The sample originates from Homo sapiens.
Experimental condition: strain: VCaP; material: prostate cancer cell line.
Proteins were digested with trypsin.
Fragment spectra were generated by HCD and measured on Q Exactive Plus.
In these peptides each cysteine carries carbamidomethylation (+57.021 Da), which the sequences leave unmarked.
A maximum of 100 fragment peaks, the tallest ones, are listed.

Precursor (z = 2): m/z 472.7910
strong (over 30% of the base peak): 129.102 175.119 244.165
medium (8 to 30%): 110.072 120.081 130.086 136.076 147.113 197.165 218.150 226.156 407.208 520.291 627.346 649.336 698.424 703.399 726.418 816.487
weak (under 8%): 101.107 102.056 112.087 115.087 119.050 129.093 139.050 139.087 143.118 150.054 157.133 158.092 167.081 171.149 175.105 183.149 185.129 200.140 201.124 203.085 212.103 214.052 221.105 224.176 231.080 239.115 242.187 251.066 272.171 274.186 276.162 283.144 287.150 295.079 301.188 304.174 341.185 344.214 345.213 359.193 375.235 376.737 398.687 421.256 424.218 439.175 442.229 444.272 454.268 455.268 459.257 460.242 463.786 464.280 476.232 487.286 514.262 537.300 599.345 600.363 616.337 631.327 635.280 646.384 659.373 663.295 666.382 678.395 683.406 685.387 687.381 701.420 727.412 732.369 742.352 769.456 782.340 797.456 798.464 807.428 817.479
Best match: KLGSTLTPK, 99%
Mass error: -2.9 ppm
Cleavages seen: 6 of 8
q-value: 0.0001
From protein: Transforming acidic coiled-coil-containing protein 1 (TACC1, O75410)
Precursor neutral mass: 943.567 Da
Residues the ladder does not order: G3-T5
Assigned peaks:
- 101.107: a1
- 129.102: y1-18
- 130.086: y1-17
- 147.113: y1
- 224.176: b2-18
- 226.156: y2-18
- 242.187: b2
- 244.165: y2
- 345.213: y3
- 359.193: int(LGST)
- 463.786: precursor-18^2
- 464.280: precursor-17^2
- 487.286: b5
- 683.406: b7-18
- 685.387: y7-18
- 701.420: b7
- 703.399: y7
- 798.464: b8
- 816.487: y8